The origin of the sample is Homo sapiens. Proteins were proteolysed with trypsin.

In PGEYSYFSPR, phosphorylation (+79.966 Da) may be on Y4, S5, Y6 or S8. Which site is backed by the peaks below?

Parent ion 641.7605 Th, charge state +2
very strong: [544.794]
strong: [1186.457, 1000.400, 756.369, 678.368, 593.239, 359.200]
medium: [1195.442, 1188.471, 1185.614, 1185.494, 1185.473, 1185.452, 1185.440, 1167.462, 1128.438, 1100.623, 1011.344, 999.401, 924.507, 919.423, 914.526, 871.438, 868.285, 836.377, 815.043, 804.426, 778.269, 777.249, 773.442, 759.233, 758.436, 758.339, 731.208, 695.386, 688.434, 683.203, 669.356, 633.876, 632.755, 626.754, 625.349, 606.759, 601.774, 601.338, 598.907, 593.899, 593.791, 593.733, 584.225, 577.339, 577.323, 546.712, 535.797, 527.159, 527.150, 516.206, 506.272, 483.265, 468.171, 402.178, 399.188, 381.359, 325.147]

Site = Y4; peptide = PGEY[Phospho]SYFSPR. The site that agrees with b4+ at 527.150 and y6+ at 756.369 is Y4 and not S5. Y4, not Y6, is consistent with b4+ at 527.150 and y6+ at 756.369. The ion evidence from y3+ at 359.200, y6+ at 756.369 and b6+ at 777.249 matches a modified Y4 and not a modification on S8.

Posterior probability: 0.98
Fragment ions: 359.200 y3+, 506.272 y4+, 527.150 b4+, 584.225 y9-H2O++, 593.239 y9++, 632.755 prec-H2O++, 756.369 y6+, 759.233 b6-H2O+, 777.249 b6+, 999.401 y7+, 1011.344 b8+, 1128.438 y8+, 1167.462 y9-H2O+, 1185.452 y9+